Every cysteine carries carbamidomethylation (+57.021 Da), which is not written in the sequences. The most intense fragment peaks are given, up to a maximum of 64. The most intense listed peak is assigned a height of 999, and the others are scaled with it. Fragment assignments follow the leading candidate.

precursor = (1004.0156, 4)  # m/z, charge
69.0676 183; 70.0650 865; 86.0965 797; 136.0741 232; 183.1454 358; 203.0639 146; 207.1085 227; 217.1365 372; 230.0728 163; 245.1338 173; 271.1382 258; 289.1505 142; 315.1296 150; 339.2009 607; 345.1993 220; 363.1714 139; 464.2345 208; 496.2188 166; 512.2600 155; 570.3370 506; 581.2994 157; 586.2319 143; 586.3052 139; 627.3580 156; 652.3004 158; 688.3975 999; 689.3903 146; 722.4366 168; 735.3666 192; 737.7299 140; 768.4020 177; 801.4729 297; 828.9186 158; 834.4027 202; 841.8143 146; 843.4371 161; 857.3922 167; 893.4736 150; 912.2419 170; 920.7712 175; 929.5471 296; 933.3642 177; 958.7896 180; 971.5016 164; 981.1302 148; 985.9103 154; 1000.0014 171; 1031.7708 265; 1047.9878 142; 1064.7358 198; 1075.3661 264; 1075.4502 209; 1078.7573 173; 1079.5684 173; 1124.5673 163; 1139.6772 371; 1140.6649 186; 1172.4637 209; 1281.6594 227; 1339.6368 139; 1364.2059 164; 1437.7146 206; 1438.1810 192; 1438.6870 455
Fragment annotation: 70.0650 (imm. P), 86.0965 (imm. L/I), 136.0741 (imm. Y), 217.1365 (a2), 245.1338 (b2), 271.1382 (int AQA), 315.1296 (int DAQ), 339.2009 (int PLQ), 570.3370 (y10++), 627.3580 (y11++), 688.3975 (y6), 801.4729 (y7), 843.4371 (b9), 929.5471 (y8), 1139.6772 (y10), 1339.6368 (b13), 1364.2059 (y26-H2O++), 1437.7146 (b28++)
Call: MIGSGLQGVDFYAINTDAQALVHSAAENPLQIGELLTR, probability 60%

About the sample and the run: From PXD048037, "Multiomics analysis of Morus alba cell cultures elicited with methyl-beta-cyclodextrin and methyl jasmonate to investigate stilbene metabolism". Taxon: Morus alba. Conditions of this sample: material: suspension culture cells; extract: total protein, phenol extraction, tryptic digest; time: 72 h. For digestion, trypsin was used. Mass spectrometer: 6550 iFunnel Q-TOF LC/MS. Fragmentation method: CID.